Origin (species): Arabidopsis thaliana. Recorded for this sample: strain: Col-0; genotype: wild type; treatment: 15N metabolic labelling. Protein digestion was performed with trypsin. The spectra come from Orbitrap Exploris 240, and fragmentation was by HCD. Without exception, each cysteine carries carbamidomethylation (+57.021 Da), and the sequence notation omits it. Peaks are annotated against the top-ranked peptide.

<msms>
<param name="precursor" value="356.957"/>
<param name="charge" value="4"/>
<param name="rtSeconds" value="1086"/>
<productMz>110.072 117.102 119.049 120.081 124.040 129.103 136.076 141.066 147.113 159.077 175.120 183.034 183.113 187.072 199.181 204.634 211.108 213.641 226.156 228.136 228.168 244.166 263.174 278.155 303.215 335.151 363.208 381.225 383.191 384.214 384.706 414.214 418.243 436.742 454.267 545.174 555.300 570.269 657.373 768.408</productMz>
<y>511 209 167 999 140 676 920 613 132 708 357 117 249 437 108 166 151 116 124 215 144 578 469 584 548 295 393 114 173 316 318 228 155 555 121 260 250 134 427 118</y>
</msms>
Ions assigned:
175.120 → y(1) +R
303.215 → y(2) +K
418.243 → y(3) +D
555.300 → y(4) +H
278.155 → y(4)^2
363.208 → y(6)^2 +GL
436.742 → y(7)^2 +F
454.267 → b(4)
110.072 → H immonium
120.081 → F immonium
Sequences that fit:
1) VKEPVFGLHDKR [99%]
PTMs: none
Monoisotopic mass: 1423.7936 Da
Neutral mass: 1423.799 Da
Residues the ladder does not order: V1-P4, G7-L8